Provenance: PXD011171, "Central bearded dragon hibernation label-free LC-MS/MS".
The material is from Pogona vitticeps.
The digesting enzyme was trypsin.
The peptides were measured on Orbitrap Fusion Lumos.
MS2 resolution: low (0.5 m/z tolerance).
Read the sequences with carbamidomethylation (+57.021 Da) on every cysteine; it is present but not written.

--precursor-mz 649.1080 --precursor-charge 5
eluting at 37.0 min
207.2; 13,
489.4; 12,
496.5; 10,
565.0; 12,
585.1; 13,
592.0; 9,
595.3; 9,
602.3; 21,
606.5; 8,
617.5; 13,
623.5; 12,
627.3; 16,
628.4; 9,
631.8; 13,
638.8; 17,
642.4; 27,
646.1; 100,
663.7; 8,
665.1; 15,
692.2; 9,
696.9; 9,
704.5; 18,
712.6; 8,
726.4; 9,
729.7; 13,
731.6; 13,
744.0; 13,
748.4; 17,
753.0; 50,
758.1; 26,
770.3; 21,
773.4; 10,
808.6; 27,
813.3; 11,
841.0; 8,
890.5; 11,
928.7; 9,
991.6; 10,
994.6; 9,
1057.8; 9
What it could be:
1. SFSHESNHSLKSEEQGEEAHTSVSKINSR: 90%
PTMs: none | Chemical formula: C133H209N43O52 | Precursor error: +0.1 ppm | Intensity explained: 31% | Bond coverage: 12 of 28 | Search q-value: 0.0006 | Protein: Protein PRRC2C isoform X1 (PRRC2C, A0A6J0U2U6) | Position in protein: 910-938
Peak annotations: 489.4 -> y4, 617.5 -> y5 +K, 704.5 -> y6 +S, 890.5 -> y8 +SV, 991.6 -> y9 +T, 496.5 -> y9 2+, 565.0 -> y10 2+ +H, 665.1 -> y12 2+ +EA, 729.7 -> y13 2+ +E, 758.1 -> y14 2+ +G, 994.6 -> y18 2+, 663.7 -> y18 3+, 744.0 -> y20 3+ +LK, 928.7 -> y25 3+, 1057.8 -> b19 2+, 207.2 -> a2